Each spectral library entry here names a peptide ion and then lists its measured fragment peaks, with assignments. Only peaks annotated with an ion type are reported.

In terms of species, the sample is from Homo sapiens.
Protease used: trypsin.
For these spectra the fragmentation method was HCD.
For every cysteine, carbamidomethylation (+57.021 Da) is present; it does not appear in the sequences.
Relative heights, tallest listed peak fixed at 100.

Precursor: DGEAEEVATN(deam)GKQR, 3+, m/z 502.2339
-----
    [102.055,100] [immonium E]
    [145.060,42] [a2]
    [155.045,7] [b2-H2O]
    [173.056,46] [b2]
    [175.119,10] [y1]
    [244.650,6] [y4^2]
    [284.088,10] [b3-H2O]
    [302.098,32] [b3]
    [312.120,5] [EAE-H2O internal]
    [330.130,28] [EAE internal]
    [352.687,5] [y6^2]
    [388.204,16] [y7^2]
    [488.292,47] [y4]
    [493.258,8] [y9-H2O^2]
    [603.317,23] [y5]
    [704.367,51] [y6]
    [775.406,78] [y7]
    [874.466,19] [y8]
    [1003.505,10] [y9]
-----
How sure: firm

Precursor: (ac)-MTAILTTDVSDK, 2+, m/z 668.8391
-----
    [129.102,20] [y1-H2O]
    [130.086,8] [y1-NH3]
    [145.097,17] [TA-CO internal]
    [146.063,9] [a1]
    [147.112,22] [y1]
    [155.081,6] [TA-H2O internal]
    [157.133,22] [AI-CO internal]
    [173.092,17] [TA internal]
    [174.058,16] [b1]
    [185.129,6] [AI internal]
    [215.139,9] [LT internal]
    [257.095,90] [b2-H2O]
    [262.139,9] [y2]
    [275.105,49] [b2]
    [318.126,6] [TTD internal]
    [328.132,100] [b3-H2O]
    [346.143,77] [b3]
    [349.171,45] [y3]
    [448.238,23] [y4]
    [459.226,28] [b4]
    [563.263,8] [y5]
    [664.309,20] [y6]
    [765.360,44] [y7]
    [878.449,52] [y8]
    [991.529,10] [y9]
-----
How sure: firm

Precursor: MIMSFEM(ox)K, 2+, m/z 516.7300
-----
    [102.055,2] [immonium E]
    [104.053,22] [immonium M]
    [120.081,6] [immonium F]
    [129.103,26] [y1-H2O]
    [130.087,5] [y1-NH3]
    [147.113,8] [y1]
    [217.137,100] [a2]
    [230.150,5] [y2-CH4SO]
    [245.132,20] [b2]
    [276.137,2] [y2-H2O]
    [277.086,1] [EM(ox) internal]
    [277.119,2] [y2-NH3]
    [294.148,10] [y2]
    [359.193,2] [y3-CH4SO]
    [405.181,3] [y3-H2O]
    [423.192,3] [y3]
    [495.191,2] [MSFE internal]
    [506.263,2] [y4-CH4SO]
    [570.261,5] [y4]
    [593.294,9] [y5-CH4SO]
    [657.292,14] [y5]
    [724.334,26] [y6-CH4SO]
    [770.320,2] [y6-H2O]
    [788.332,33] [y6]
    [837.417,5] [y7-CH4SO]
    [901.416,4] [y7]
-----
How sure: firm